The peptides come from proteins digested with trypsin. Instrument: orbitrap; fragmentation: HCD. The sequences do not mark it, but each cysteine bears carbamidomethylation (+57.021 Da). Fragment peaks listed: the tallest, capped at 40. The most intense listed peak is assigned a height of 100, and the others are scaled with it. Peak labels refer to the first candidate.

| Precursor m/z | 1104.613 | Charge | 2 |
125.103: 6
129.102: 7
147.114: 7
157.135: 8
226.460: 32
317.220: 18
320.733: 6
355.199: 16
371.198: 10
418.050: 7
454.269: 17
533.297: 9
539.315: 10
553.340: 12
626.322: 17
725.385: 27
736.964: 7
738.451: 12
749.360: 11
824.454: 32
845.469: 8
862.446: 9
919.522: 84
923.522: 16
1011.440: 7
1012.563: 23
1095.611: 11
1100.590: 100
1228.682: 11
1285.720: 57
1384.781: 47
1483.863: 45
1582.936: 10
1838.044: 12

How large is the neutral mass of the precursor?
2207.211 Da; that is (m/z − 1.00728) times 2.

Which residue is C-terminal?
The residue is lysine (K).

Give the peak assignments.
m/z 147.114: y1
m/z 317.220: y3
m/z 533.297: y5
m/z 845.469: y9
m/z 1100.590: y12
m/z 1228.682: y13
m/z 1285.720: y14
m/z 1384.781: y15
m/z 1483.863: y16
m/z 1582.936: y17
m/z 1838.044: y20
m/z 919.522: y20^2
m/z 1012.563: y22^2
m/z 371.198: b4
m/z 626.322: b7
m/z 725.385: b8
m/z 824.454: b9
m/z 923.522: b10
m/z 129.102: y1-H2O
m/z 157.135: a2
m/z 1095.611: p-H2O^2
m/z 355.199: PSAV internal
m/z 454.269: PSAVV internal
m/z 553.340: PSAVVV internal

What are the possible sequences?
1. ALGEPSAVVVGKPGTAAGLTDGLK - 99%

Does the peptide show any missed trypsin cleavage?
No missed cleavages.